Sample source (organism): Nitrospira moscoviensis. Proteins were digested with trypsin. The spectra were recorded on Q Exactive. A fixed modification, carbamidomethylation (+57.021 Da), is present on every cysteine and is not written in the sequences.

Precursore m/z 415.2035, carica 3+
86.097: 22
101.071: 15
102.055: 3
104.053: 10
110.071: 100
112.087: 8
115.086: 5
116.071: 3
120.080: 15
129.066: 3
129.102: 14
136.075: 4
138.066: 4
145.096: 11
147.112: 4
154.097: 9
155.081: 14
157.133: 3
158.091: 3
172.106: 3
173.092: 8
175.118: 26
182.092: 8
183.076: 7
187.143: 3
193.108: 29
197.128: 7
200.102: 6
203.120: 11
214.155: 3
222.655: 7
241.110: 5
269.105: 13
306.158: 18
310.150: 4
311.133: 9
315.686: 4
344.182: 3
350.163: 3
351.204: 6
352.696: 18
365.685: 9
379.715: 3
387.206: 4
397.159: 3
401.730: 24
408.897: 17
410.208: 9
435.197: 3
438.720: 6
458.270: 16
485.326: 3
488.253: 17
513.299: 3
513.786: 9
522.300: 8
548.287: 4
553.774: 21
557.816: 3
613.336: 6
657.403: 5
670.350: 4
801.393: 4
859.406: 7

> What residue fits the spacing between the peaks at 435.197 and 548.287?
The distance between the peaks is 113.090, which fits the residue mass of leucine or isoleucine (L/I), 113.084.

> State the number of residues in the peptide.
The peptide is 10 residues long.

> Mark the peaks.
175.118: y1 +R, 306.158: y2 +M, 435.197: y3 +E, 548.287: y4 +I, 352.696: y5++ +R, 410.208: y6++ +N(deam), 438.720: y7++ +G, 488.253: y8++ +V, 553.774: y9++ +M, 269.105: b2 +HM, 158.091: y1-NH3, 344.182: y5-NH3++, 801.393: y6-H2O, 859.406: y7-NH3, 350.163: b3-H2O, 241.110: a2, 86.097: imm(L/I), 102.055: imm(E), 104.053: imm(M), 110.071: imm(H), 112.087: imm(R-NH3)

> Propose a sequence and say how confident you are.
- HMVGN(deam)RIEMR 99%

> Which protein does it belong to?
Alginate export domain-containing protein (NITMOv2_4425, A0A0K2GIM6), residues 344 to 353.